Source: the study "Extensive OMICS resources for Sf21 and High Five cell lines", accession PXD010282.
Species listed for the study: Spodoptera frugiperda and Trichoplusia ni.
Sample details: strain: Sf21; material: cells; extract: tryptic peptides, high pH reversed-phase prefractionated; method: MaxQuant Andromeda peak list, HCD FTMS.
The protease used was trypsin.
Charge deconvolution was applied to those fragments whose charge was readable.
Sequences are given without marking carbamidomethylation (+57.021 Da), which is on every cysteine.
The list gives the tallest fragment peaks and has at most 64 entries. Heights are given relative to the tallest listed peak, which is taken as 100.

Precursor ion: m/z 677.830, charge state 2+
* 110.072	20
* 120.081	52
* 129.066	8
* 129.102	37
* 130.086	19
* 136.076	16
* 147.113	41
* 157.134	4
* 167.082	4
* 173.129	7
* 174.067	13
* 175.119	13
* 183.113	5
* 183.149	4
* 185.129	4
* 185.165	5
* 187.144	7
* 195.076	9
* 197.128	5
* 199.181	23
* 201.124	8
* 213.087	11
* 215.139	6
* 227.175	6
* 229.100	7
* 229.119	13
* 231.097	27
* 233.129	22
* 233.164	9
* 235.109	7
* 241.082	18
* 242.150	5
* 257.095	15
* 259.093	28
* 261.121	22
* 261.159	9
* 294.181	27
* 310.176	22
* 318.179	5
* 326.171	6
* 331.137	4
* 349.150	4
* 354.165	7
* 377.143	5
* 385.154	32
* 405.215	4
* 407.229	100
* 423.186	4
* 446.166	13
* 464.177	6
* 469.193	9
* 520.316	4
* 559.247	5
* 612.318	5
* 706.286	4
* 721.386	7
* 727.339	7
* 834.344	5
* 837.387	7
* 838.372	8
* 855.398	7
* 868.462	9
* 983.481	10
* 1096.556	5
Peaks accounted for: 147.113 y1 +K, 310.176 y2 +Y, 407.229 y3 +P, 520.316 y4 +I, 721.386 y6 +NS, 868.462 y7 +F, 983.481 y8 +D, 1096.556 y9 +I, 259.093 b2 +EE, 129.102 y1-H2O, 130.086 y1-NH3, 241.082 b2-H2O, 354.165 b3-H2O, 469.193 b4-H2O, 231.097 a2, 173.129 SI-CO internal, 183.113 SI-H2O internal, 201.124 SI internal, 229.119 ID internal, 233.129 PY-CO internal, 261.121 PY internal, 349.150 FNS internal, 377.143 DFN internal, 464.177 DFNS internal, 120.081 imm. F, 136.076 imm. Y
Shortlist:
1. EEIDFNSIPYK (0.99)
Modifications: none
Bonds covered: 8 of 10
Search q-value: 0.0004
Source protein: ATP-dependent RNA helicase (LOC118274632, A0A9R0DCD9)
Location: 481-491
Protein's organism: Spodoptera frugiperda
Precursor neutral mass: 1353.645 Da
Order not fixed by the main ion series: N6-S7